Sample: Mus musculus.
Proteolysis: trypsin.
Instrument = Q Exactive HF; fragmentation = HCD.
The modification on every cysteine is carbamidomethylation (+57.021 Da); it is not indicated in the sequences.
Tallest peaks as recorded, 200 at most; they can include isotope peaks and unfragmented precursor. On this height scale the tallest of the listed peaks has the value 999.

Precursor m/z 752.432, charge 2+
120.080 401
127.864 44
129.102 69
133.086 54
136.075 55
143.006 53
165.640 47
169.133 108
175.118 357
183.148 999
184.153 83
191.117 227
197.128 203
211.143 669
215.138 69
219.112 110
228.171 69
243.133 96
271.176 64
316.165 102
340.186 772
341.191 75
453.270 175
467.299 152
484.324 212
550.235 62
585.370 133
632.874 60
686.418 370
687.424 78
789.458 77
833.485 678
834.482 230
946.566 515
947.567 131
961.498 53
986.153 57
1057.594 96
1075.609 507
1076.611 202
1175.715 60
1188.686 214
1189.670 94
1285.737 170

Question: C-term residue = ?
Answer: R, arginine.

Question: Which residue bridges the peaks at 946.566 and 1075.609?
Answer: The gap amounts to 129.043; the matching residue is glutamate (E) at residue mass 129.043.

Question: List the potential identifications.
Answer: AFPLELFTTPVLR, probability 99%

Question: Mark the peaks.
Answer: internal PL-28 183.148; internal PLE 340.186; y7 833.485; internal PL 211.143; y8 946.566; y9 1075.609; imm(F) 120.080; y6 686.418; y1 175.118; y7 iso1 834.482; a2 191.117; y10 1188.686; y4 484.324; internal PV 197.128; y9 iso1 1076.611; internal PLEL 453.270; y11 1285.737; y4-17 467.299; y5 585.370; y8 iso1 947.567; b2 219.112; internal PV-28 169.133; b3 316.165; internal LE 243.133; y9-18 1057.594; internal PL-28 iso1 184.153; y6 iso1 687.424; internal PLE iso1 341.191; internal LE-28 215.138; y2-17 271.176

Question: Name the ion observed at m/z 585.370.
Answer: The signal at m/z 585.370 corresponds to y5, namely the last 5 residues (TPVLR), charge 1+.

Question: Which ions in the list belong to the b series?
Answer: b2 and b3.